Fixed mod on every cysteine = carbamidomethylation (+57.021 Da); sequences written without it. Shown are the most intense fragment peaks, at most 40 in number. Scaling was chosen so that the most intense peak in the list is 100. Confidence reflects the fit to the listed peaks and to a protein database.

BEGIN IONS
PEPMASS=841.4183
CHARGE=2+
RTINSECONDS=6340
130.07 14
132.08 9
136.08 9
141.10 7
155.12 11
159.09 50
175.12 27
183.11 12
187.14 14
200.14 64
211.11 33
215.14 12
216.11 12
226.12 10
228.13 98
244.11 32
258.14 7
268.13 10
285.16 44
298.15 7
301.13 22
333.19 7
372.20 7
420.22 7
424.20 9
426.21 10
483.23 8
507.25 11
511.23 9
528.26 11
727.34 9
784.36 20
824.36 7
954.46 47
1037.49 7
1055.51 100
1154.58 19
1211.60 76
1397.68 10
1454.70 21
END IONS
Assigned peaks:
175.12 y1 +R
333.19 y3 +SA
420.22 y4 +S
507.25 y5 +S
727.34 y7 +GY
784.36 y8 +G
954.46 y10 +LG
1055.51 y11 +T
1154.58 y12 +V
1211.60 y13 +G
1397.68 y14 +W
1454.70 y15 +G
228.13 b2 +NL
285.16 b3 +G
528.26 b5 +WG
824.36 y9-NH3
211.11 b2-NH3
268.13 b3-NH3
511.23 b5-NH3
200.14 a2
187.14 int TL-CO
215.14 int TL
216.11 int GW-CO
244.11 int GW
258.14 int GVT
301.13 int GWG
136.08 Y immonium
159.09 W immonium
Best hit: NLGWGVTLGGGYSSSAR 99%
Elemental formula: C73H112N22O24
Matched intensity: 87%
Backbone bonds with an ion: 12 of 16
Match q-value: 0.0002
Precursor neutral mass: 1680.822 Da
Peptide ends: one end was not made by the enzyme

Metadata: Species listed for the study: Candida albicans and Proteus mirabilis HI4320. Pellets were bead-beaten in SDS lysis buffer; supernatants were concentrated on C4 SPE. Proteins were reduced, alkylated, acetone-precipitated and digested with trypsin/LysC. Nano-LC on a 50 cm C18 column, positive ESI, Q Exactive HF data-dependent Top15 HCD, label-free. Sample details: strain: HI4320; medium: KBM cell culture medium; treatment: none (unconditioned medium); time: 5 h. Peptides were produced with trypsin as the protease. Run on Q Exactive HF.